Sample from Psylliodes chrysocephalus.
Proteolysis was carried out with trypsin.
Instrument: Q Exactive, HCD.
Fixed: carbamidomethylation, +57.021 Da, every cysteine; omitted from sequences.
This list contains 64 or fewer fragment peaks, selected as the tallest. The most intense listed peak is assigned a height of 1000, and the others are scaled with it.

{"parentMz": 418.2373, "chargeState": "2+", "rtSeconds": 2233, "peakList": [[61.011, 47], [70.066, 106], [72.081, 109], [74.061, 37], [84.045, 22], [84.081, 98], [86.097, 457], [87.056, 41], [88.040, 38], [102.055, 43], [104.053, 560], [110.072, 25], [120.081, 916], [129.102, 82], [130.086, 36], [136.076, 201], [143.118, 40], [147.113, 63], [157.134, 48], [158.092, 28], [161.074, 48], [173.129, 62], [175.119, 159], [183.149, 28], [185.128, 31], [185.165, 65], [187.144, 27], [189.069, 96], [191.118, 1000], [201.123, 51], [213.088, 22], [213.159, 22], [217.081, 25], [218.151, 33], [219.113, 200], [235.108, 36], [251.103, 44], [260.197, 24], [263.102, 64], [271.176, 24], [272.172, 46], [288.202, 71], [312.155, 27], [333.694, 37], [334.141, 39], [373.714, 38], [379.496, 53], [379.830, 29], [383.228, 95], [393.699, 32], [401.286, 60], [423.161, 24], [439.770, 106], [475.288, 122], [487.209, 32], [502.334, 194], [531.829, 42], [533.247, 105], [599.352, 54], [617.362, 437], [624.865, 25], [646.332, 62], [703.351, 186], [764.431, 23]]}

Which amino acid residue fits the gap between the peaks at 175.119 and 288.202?
Taking the difference yields 113.083, in agreement with leucine or isoleucine (L/I), residue mass 113.084.

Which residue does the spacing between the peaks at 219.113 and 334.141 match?
The observed gap, 115.028, agrees with the residue mass of aspartate (D), 115.027.

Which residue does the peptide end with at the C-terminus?
Arginine, written R.

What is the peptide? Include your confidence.
AFDTLLR - 99%

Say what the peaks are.
74.061 Imm-T; 86.097 Imm-L/I; 88.040 Imm-D; 120.081 Imm-F; 158.092 y1-17; 175.119 y1; 191.118 a2; 217.081 int(DT); 219.113 b2; 235.108 int(FD-28); 263.102 int(FD); 271.176 y2-17; 288.202 y2; 334.141 b3; 373.714 y6-18^2+; 401.286 y3; 502.334 y4; 599.352 y5-18; 617.362 y5; 764.431 y6